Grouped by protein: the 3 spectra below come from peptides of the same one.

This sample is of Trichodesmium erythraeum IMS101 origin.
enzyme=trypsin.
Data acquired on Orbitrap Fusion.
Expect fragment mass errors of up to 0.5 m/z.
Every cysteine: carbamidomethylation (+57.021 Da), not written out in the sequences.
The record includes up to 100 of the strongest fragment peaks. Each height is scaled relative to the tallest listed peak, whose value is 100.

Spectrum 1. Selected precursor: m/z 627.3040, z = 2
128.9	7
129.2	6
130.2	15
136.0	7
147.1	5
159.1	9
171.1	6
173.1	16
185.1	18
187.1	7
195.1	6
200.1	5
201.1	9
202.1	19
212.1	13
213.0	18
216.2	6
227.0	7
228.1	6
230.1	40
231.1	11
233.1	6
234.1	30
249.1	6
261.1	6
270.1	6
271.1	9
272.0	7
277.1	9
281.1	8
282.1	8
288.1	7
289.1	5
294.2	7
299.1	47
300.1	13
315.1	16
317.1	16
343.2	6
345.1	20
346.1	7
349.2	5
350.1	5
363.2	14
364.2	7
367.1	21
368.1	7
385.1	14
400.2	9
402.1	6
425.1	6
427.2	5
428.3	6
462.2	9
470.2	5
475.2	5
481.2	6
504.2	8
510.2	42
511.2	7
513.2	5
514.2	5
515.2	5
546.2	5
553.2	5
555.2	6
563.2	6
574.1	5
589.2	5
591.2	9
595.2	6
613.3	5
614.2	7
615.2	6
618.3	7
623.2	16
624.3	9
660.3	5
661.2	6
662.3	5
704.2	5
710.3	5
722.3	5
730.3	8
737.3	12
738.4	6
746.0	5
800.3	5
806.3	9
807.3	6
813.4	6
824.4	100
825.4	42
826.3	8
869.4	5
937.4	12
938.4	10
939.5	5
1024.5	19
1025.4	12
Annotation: 147.1 y1, 234.1 y2, 363.2 y3, 510.2 y4, 623.2 y5, 737.3 y6, 824.4 y7, 937.4 y8, 1024.5 y9, 230.1 b2, 317.1 b3, 216.2 y2-H2O, 345.1 y3-H2O, 212.1 b2-H2O, 213.0 b2-NH3, 299.1 b3-H2O, 613.3 b6-H2O, 614.2 b6-NH3, 202.1 a2, 402.1 a4, 511.2 y4 iso1, 738.4 y6 iso1, 825.4 y7 iso1, 1025.4 y9 iso1
Best match: DNSISNIFESK - 99%

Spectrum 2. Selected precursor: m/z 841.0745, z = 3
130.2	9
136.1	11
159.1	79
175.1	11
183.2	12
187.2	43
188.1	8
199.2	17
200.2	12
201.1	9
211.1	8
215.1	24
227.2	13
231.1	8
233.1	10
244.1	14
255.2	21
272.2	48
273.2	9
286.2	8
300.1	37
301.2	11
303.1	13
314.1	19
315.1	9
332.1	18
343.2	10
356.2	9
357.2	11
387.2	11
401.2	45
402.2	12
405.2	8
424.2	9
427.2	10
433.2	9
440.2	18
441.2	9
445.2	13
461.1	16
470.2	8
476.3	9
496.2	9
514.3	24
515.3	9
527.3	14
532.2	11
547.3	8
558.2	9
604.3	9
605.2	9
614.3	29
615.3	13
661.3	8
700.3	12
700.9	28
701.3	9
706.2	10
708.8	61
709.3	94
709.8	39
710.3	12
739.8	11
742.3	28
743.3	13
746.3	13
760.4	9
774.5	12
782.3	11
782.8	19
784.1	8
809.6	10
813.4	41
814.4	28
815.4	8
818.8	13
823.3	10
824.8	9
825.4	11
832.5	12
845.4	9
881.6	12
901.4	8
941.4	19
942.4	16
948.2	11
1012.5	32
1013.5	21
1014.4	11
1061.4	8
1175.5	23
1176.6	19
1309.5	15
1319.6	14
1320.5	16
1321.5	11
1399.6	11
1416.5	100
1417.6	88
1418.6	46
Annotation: 175.1 y1, 303.1 y2, 440.2 y3, 527.3 y4, 614.3 y5, 742.3 y6, 813.4 y7, 941.4 y8, 1012.5 y9, 1175.5 y10, 1319.6 y12, 1416.5 y13, 709.3 y13^2+, 215.1 b2, 401.2 b3, 514.3 b4, 496.2 b4-H2O, 187.2 a2, 136.1 imm. Y, 159.1 imm. W, 402.2 b3 iso1, 515.3 b4 iso1, 615.3 y5 iso1, 743.3 y6 iso1, 1013.5 y9 iso1, 1176.6 y10 iso1, 1417.6 y13 iso1
Best match: TIWLIDDTFPGSYAQAQSSHQR - 99%

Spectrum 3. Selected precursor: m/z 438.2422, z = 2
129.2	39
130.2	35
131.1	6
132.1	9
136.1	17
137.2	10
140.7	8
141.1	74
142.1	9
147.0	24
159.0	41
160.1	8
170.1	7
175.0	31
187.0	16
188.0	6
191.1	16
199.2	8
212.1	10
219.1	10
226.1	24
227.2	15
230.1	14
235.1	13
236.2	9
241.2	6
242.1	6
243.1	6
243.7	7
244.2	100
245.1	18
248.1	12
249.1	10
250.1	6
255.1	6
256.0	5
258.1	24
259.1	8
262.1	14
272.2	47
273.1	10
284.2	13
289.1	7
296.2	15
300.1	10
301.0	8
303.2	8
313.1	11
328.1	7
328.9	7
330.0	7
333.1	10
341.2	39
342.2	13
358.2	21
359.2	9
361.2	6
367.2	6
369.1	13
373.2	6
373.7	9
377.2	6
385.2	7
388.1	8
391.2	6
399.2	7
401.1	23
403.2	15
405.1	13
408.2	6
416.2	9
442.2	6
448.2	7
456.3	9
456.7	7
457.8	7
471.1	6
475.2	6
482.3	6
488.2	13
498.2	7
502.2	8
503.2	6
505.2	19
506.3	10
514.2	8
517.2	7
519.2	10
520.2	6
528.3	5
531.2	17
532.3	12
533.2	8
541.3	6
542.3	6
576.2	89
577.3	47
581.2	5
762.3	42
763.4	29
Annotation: 147.0 y1, 244.2 y2, 358.2 y3, 505.2 y4, 576.2 y5, 762.3 y6, 300.1 b2, 226.1 y2-H2O, 341.2 y3-NH3, 488.2 y4-NH3, 272.2 a2, 159.0 imm. W
Best match: IWAFNPK - 99%

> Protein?
Chromosome segregation ATPase-like protein (Tery_1496, Q115P1).

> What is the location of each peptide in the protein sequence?
IWAFNPK (457-463), DNSISNIFESK (748-758), TIWLIDDTFPGSYAQAQSSHQR (867-888).

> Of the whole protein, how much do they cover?
4% (40 of 985 residues).